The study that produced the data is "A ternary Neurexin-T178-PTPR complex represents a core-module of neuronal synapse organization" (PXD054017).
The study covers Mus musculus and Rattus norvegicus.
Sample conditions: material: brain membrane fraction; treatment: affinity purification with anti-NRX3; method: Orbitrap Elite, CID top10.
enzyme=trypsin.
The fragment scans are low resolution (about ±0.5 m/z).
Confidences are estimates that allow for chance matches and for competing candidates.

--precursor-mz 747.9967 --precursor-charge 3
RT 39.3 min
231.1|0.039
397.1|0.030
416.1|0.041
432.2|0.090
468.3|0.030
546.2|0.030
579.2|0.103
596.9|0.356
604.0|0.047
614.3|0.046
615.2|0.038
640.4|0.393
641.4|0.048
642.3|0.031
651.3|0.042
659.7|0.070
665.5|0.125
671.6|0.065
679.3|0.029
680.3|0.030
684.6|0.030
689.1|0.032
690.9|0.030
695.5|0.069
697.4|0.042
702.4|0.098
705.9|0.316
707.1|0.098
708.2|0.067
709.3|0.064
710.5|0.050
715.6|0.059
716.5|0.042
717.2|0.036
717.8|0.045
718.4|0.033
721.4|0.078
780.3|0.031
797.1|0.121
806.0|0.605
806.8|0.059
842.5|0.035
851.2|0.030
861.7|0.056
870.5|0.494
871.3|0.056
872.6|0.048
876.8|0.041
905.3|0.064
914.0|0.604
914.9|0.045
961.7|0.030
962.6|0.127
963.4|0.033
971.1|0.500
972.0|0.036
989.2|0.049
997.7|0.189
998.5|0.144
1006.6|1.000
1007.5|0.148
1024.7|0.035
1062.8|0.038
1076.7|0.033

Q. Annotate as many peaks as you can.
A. 231.1 [b2]; 416.1 [b4]; 432.2 [y3]; 579.2 [y4]; 596.9 [y10++]; 614.3 [b6-H2O]; 640.4 [y11++]; 665.5 [y18-H2O+++]; 705.9 [y12++]; 707.1 [y5]; 797.1 [y14-H2O++]; 806.0 [y14++]; 870.5 [y15++]; 914.0 [y16++]; 971.1 [y17++]; 997.7 [y18-H2O++ or y18-NH3++]; 1006.6 [y18++]

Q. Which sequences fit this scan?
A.
1) TEANSEEAMSPATSEKFPC[+57.0215]R (0.99)

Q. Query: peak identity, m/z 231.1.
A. m/z 231.1 corresponds to b2, i.e. the first 2 residues (TE), charge 1+.

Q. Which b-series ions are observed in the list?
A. b2 and b4.

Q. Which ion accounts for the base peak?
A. The peak at m/z 1006.6 belongs to y18++, i.e. the last 18 residues (ANSEEAMSPATSEKFPCR), charge 2+.